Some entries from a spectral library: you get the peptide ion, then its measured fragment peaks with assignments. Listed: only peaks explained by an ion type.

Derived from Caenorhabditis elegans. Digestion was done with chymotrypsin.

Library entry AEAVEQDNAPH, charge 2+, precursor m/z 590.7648
> peak 110.071 I=3 <imm H>
> peak 143.118 I=18 <int AV-CO>
> peak 156.077 I=21 <y1>
> peak 171.113 I=8 <int AV>
> peak 173.092 I=41 <a2>
> peak 183.077 I=2 <b2-H2O>
> peak 201.087 I=100 <b2>
> peak 201.124 I=4 <int VE-CO>
> peak 229.119 I=4 <int VE>
> peak 230.078 I=2 <int DN>
> peak 235.119 I=31 <y2-H2O>
> peak 240.098 I=7 <int EQ-H2O>
> peak 244.093 I=2 <int QD>
> peak 244.130 I=1 <a3>
> peak 253.130 I=87 <y2>
> peak 258.109 I=3 <int EQ>
> peak 272.125 I=63 <b3>
> peak 282.146 I=2 <int EAV-H2O>
> peak 300.156 I=4 <int EAV>
> peak 301.115 I=3 <int DNA>
> peak 306.157 I=1 <y3-H2O>
> peak 324.168 I=10 <y3>
> peak 343.198 I=8 <a4>
> peak 355.126 I=3 <int EQD-H2O>
> peak 357.178 I=1 <int VEQ>
> peak 358.136 I=2 <int QDN>
> peak 371.193 I=4 <b4>
> peak 373.136 I=1 <int EQD>
> peak 421.184 I=3 <y4-NH3>
> peak 429.173 I=3 <int QDNA>
> peak 438.210 I=12 <y4>
> peak 487.179 I=2 <int EQDN>
> peak 536.211 I=3 <y5-NH3>
> peak 553.238 I=14 <y5>
> peak 663.286 I=8 <y6-H2O>
> peak 664.271 I=14 <y6-NH3>
> peak 681.296 I=11 <y6>
> peak 792.328 I=10 <y7-H2O>
> peak 810.339 I=27 <y7>
> peak 892.381 I=3 <y8-NH3>
> peak 909.406 I=9 <y8>
> peak 963.421 I=2 <y9-NH3>
> peak 980.445 I=9 <y9>
Confidence in the match: very high

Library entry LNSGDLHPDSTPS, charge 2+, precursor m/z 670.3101
> peak 185.092 I=3 <y2-H2O>
> peak 200.140 I=5 <a2>
> peak 202.083 I=3 <int NS>
> peak 203.103 I=100 <y2>
> peak 211.108 I=11 <b2-NH3>
> peak 213.087 I=4 <int PD>
> peak 228.135 I=14 <b2>
> peak 235.120 I=3 <int HP>
> peak 251.151 I=5 <int LH>
> peak 260.088 I=2 <int SGD>
> peak 300.119 I=2 <int PDS>
> peak 304.151 I=3 <y3>
> peak 315.166 I=2 <b3>
> peak 350.148 I=2 <int HPD>
> peak 355.163 I=3 <b4-NH3>
> peak 373.173 I=4 <y4-H2O>
> peak 374.132 I=2 <int NSGD>
> peak 401.168 I=6 <int PDST>
> peak 423.200 I=4 <int GDLH>
> peak 469.206 I=2 <b5-H2O>
> peak 470.190 I=5 <b5-NH3>
> peak 487.218 I=3 <b5>
> peak 510.233 I=17 <b10-NH3²⁺>
> peak 572.306 I=3 <a6>
> peak 583.273 I=2 <b6-NH3>
> peak 600.296 I=2 <b6>
> peak 603.265 I=9 <y6>
> peak 709.366 I=16 <a7>
> peak 719.351 I=4 <b7-H2O>
> peak 720.334 I=8 <b7-NH3>
> peak 722.313 I=5 <y7-H2O>
> peak 737.360 I=21 <b7>
> peak 740.324 I=4 <y7>
> peak 853.408 I=3 <y8>
> peak 949.440 I=4 <b9>
> peak 1018.460 I=4 <b10-H2O>
> peak 1036.473 I=2 <b10>
> peak 1094.481 I=2 <y11-H2O>
> peak 1109.528 I=3 <a11>
> peak 1112.490 I=9 <y11>
> peak 1119.512 I=6 <b11-H2O>
> peak 1137.518 I=5 <b11>
> peak 1226.531 I=4 <y12>
Confidence in the match: very high

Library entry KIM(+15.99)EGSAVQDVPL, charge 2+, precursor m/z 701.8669
> peak 132.102 I=1 <y1>
> peak 159.077 I=1 <int SA>
> peak 169.134 I=1 <int VP-CO>
> peak 197.129 I=1 <int VP>
> peak 200.140 I=1 <int VQ-CO>
> peak 211.144 I=2 <y2-H2O>
> peak 215.103 I=1 <int DV>
> peak 228.134 I=2 <int VQ>
> peak 229.155 I=100 <y2>
> peak 244.093 I=9 <int QD>
> peak 258.146 I=1 <int SAV>
> peak 315.167 I=1 <int GSAV>
> peak 343.162 I=4 <int VQD>
> peak 389.223 I=2 <b3>
> peak 518.266 I=3 <b4>
> peak 538.261 I=1 <b10²⁺>
> peak 662.320 I=2 <b6>
> peak 669.357 I=2 <b7-CH4SO>
> peak 705.364 I=2 <a7>
> peak 715.350 I=3 <b7-H2O>
> peak 733.357 I=15 <b7>
> peak 768.429 I=4 <b8-CH4SO>
> peak 804.431 I=4 <a8>
> peak 814.410 I=3 <b8-H2O>
> peak 832.427 I=14 <b8>
> peak 960.485 I=3 <b9>
> peak 1011.514 I=8 <b10-CH4SO>
> peak 1057.504 I=2 <b10-H2O>
> peak 1058.480 I=1 <b10-NH3>
> peak 1075.512 I=20 <b10>
> peak 1110.583 I=7 <b11-CH4SO>
> peak 1146.589 I=3 <a11>
> peak 1156.568 I=2 <b11-H2O>
> peak 1174.581 I=6 <b11>
Confidence in the match: very high

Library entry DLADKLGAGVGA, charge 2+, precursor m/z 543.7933
> peak 129.066 I=2 <y2-H2O>
> peak 129.102 I=10 <int GV-CO>
> peak 147.077 I=29 <y2>
> peak 157.097 I=4 <int GV>
> peak 201.124 I=100 <a2>
> peak 214.119 I=1 <int GVG>
> peak 228.135 I=1 <y3-H2O>
> peak 229.119 I=29 <b2>
> peak 242.151 I=1 <int LGA>
> peak 244.130 I=3 <int DK>
> peak 246.145 I=2 <y3>
> peak 285.156 I=7 <y4-H2O>
> peak 299.172 I=3 <int LGAG>
> peak 315.167 I=2 <int ADK>
> peak 370.246 I=6 <int KLGA>
> peak 415.183 I=3 <b4>
> peak 431.227 I=3 <y6>
> peak 638.353 I=4 <b6-H2O>
> peak 656.362 I=4 <b6>
> peak 672.406 I=5 <y8>
> peak 769.423 I=4 <y9-H2O>
> peak 784.423 I=1 <b8>
> peak 787.433 I=9 <y9>
> peak 813.449 I=1 <a9>
> peak 823.433 I=4 <b9-H2O>
> peak 840.459 I=4 <y10-H2O>
> peak 841.445 I=11 <b9>
> peak 858.471 I=17 <y10>
> peak 912.517 I=1 <a10>
> peak 922.501 I=2 <b10-H2O>
> peak 940.514 I=1 <b10>
Confidence in the match: very high

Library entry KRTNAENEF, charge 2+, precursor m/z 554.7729
> peak 120.081 I=44 <imm F>
> peak 166.087 I=51 <y1>
> peak 173.092 I=4 <int AE-CO>
> peak 198.088 I=3 <int TN-H2O>
> peak 201.087 I=5 <int AE>
> peak 216.098 I=21 <int TN>
> peak 226.083 I=20 <int EN-H2O>
> peak 242.138 I=3 <b4-NH3²⁺>
> peak 244.093 I=25 <int EN>
> peak 268.177 I=10 <b2-NH3>
> peak 277.119 I=49 <y2-H2O>
> peak 277.656 I=7 <b5-NH3²⁺>
> peak 285.204 I=7 <b2>
> peak 286.169 I=3 <b5²⁺>
> peak 287.135 I=3 <int TNA>
> peak 295.130 I=3 <y2>
> peak 315.130 I=3 <int NAE>
> peak 386.252 I=3 <b3>
> peak 398.707 I=5 <b7-H2O²⁺>
> peak 463.230 I=5 <b8-H2O²⁺>
> peak 483.269 I=8 <b4-NH3>
> peak 500.295 I=15 <b4>
> peak 543.338 I=25 <a5>
> peak 571.332 I=26 <b5>
> peak 672.381 I=51 <a6>
> peak 682.364 I=17 <b6-H2O>
> peak 700.375 I=98 <b6>
> peak 786.422 I=17 <a7>
> peak 796.408 I=5 <b7-H2O>
> peak 797.391 I=46 <b7-NH3>
> peak 814.418 I=100 <b7>
> peak 915.466 I=39 <a8>
> peak 926.437 I=27 <b8-NH3>
> peak 943.461 I=47 <b8>
Confidence in the match: very high